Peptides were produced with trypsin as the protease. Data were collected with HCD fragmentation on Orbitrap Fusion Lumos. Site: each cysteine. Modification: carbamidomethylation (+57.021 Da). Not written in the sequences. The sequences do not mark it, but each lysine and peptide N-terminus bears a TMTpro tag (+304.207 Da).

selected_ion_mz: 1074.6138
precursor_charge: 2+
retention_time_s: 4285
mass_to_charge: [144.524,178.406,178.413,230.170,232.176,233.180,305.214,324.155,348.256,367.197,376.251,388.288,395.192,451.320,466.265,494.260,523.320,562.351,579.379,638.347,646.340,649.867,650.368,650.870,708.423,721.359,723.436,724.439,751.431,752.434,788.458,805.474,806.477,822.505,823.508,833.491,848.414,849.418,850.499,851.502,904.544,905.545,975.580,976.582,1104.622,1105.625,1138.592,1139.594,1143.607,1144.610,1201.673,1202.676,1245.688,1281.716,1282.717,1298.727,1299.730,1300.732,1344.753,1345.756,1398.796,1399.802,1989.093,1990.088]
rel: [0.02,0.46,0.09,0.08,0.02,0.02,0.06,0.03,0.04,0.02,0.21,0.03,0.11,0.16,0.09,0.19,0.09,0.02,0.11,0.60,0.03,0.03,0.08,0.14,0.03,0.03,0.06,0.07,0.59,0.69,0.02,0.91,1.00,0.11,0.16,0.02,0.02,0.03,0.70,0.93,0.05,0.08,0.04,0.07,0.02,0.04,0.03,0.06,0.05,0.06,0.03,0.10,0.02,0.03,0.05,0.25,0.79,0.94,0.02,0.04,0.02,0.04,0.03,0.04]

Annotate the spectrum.
451.320 y1, 579.379 y2, 708.423 y3, 805.474 y4, 904.544 y5, 975.580 y6, 1104.622 y7, 1201.673 y8, 1298.727 y9, 649.867 y9++, 376.251 b1, 523.320 b2, 638.347 b3, 751.431 b4, 850.499 b5, 562.351 y2-NH3, 348.256 a1, 723.436 a4, 822.505 a5, 324.155 internal PPE, 395.192 internal PPEA, 494.260 internal PPEAV, 305.214 cleaved tag

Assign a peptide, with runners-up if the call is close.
{"AFDLVPPEAVPEQK": "high, 99%"}